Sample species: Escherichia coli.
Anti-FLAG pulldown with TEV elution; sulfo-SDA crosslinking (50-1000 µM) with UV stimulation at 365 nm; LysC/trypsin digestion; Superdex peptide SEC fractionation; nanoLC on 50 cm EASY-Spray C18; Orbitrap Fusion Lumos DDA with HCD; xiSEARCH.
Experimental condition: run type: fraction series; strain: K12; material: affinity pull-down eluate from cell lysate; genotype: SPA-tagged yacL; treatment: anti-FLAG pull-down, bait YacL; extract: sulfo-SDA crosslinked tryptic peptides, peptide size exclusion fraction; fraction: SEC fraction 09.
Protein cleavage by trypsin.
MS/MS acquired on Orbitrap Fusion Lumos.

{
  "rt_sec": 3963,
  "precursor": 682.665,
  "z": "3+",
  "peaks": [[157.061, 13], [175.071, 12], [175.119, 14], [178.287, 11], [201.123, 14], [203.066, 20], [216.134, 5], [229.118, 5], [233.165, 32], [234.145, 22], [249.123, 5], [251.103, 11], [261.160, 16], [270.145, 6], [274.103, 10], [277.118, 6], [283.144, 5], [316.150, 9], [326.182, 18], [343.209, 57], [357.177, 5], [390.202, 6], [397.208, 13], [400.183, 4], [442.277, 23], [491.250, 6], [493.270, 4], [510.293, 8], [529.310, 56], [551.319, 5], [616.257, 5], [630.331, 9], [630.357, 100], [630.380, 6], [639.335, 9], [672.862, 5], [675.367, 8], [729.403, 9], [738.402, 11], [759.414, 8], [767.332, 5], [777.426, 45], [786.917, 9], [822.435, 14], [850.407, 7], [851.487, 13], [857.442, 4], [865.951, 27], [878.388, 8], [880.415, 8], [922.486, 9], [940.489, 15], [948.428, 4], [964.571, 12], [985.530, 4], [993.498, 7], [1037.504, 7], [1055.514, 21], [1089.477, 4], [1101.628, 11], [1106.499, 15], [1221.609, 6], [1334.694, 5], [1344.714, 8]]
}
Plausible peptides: {"LFETSENGLDYFTSVPAR": 0.99}
Formula: C92H136N22O31; Monoisotopic mass: 2044.9742 Da; Intensity explained: 58%; Backbone bonds with an ion: 12 of 17; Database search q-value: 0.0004; Species: Escherichia coli; Measured neutral mass: 2044.973 Da; Order not fixed by the main ion series: L1-F2, S5-G8, P16-A17
Peak identities:
mz,ion
630.357,y6
343.209,y3
529.310,y5
777.426,y7
233.165,a2
442.277,y4
1055.514,y9
326.182,y3-NH3
261.160,b2
940.489,y8
1106.499,b10
175.119,y1
201.123,internal-LD-CO
922.486,y8-H2O
878.388,b8
759.414,y7-H2O
1037.504,y9-H2O
390.202,b3
277.118,internal-FE
491.250,b4
229.118,internal-LD
249.123,internal-FT
1089.477,b10-NH3
400.183,internal-NGLD